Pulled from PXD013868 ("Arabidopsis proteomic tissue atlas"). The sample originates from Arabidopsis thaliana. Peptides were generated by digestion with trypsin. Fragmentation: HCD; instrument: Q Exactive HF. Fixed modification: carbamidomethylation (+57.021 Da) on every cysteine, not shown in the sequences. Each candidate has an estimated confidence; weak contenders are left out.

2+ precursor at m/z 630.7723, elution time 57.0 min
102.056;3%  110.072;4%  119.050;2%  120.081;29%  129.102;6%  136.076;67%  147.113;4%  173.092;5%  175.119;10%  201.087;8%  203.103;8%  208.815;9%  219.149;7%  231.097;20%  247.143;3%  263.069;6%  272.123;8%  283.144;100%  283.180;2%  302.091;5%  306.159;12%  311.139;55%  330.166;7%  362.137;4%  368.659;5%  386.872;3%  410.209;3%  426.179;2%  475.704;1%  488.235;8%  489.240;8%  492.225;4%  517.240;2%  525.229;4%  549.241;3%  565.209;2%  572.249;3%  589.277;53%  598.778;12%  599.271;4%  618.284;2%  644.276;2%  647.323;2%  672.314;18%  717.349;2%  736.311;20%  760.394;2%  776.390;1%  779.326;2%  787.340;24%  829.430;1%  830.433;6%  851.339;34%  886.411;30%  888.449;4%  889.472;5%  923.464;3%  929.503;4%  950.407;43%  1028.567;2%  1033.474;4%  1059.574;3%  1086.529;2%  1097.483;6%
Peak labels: y1 +R = 175.12, y2 +M = 306.16, y4 +GE = 492.23, y5 +P = 589.28, y6 +M[Oxidation] = 736.31, y6++ = 368.66, y7 +D = 851.34, y8 +V = 950.41, y8++ = 475.70, y9 +F = 1097.48, y9++ = 549.24, b2 +YF = 311.14, b3 +V = 410.21, b4 +D = 525.23, y5-NH3 = 572.25, y6-CH4SO = 672.31, y7-CH4SO = 787.34, y8-CH4SO = 886.41, y9-CH4SO = 1033.47, y9-CH4SO++ = 517.24, a2 = 283.14, parent-CH4SO++ = 598.78, int. FV-CO = 219.15, int. FV = 247.14, int. DM[Oxidation] = 263.07, int. VDM[Oxidation] = 362.14, E immonium = 102.06, F immonium = 120.08, Y immonium = 136.08
Plausible peptides:
* YFVDM[Oxidation]PGEMR (99%)
Modifications: oxidation on M5; Theoretical neutral mass: 1259.5315 Da; Matched intensity: 78%; Cleavages seen: 8 of 9; Neutral mass: 1259.530 Da